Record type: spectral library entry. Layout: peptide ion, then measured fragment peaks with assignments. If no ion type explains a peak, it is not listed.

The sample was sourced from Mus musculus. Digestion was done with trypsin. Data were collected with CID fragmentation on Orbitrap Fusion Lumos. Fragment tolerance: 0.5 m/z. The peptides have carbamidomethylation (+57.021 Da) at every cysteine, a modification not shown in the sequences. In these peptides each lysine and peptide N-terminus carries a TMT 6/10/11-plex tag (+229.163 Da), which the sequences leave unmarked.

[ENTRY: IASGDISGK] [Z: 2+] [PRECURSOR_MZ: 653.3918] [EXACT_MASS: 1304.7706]
[315.25,0.212] a1+, [343.26,0.329] b1+, [376.29,0.089] y1+,
[414.29,0.274] b2+, [433.27,0.159] y2+, [501.32,0.128] b3+,
[520.34,0.284] y3+, [558.32,0.067] b4+, [615.38,0.053] y4-H2O+,
[633.32,1.000] y4+, [634.36,0.149] y4+ 13C, [644.47,0.383] prec-H2O++,
[673.38,0.864] b5+, [674.35,0.146] b5+ 13C, [748.45,0.069] y5+,
[786.48,0.204] b6+, [805.42,0.231] y6+, [806.47,0.065] y6+ 13C,
[873.50,0.121] b7+, [892.48,0.399] y7+, [893.40,0.084] y7+ 13C,
[930.61,0.066] b8+, [963.50,0.807] y8+, [964.46,0.206] y8+ 13C
$$$$
Confidence: very strong, 99%